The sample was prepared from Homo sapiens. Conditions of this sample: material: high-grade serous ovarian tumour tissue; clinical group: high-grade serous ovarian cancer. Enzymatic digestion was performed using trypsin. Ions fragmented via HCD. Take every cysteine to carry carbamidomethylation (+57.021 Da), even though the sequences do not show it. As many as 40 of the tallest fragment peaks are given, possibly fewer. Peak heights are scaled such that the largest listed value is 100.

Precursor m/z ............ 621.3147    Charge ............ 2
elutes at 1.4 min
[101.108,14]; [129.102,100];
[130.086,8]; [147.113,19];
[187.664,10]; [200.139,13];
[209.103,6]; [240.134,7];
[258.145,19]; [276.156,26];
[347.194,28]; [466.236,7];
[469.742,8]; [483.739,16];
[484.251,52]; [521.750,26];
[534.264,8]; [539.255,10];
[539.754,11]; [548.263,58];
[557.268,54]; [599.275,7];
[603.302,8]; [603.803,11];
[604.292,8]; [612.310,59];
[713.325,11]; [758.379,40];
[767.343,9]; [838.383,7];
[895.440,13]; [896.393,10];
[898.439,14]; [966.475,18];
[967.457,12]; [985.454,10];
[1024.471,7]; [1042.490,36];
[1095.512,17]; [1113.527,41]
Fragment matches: 101.108 -> a1 | 129.102 -> y1-H2O | 130.086 -> y1-NH3 | 147.113 -> y1 | 200.139 -> b2 | 209.103 -> internal HA | 240.134 -> b3-NH3 | 258.145 -> y2-H2O | 276.156 -> y2 | 347.194 -> y3 | 466.236 -> y4-H2O | 483.739 -> b10^2+ | 484.251 -> y4 | 521.750 -> y10^2+ | 539.255 -> b11-H2O^2+ | 539.754 -> b11-NH3^2+ | 548.263 -> b11^2+ | 557.268 -> y11^2+ | 599.275 -> y5 | 612.310 -> parent-H2O^2+ | 713.325 -> y6 | 758.379 -> b8 | 895.440 -> b9 | 898.439 -> y8 | 966.475 -> b10 | 967.457 -> y9-H2O | 1024.471 -> y10-H2O | 1042.490 -> y10 | 1095.512 -> b11 | 1113.527 -> y11
ID: KAGSGKNDHAEK
Conf.: confident, 99%
Lower-ranked matches: -
Backbone bonds with an ion: 9 of 11
Neutral mass: 1240.615 Da
Stretches of unproven order: G3-S4, G5-K6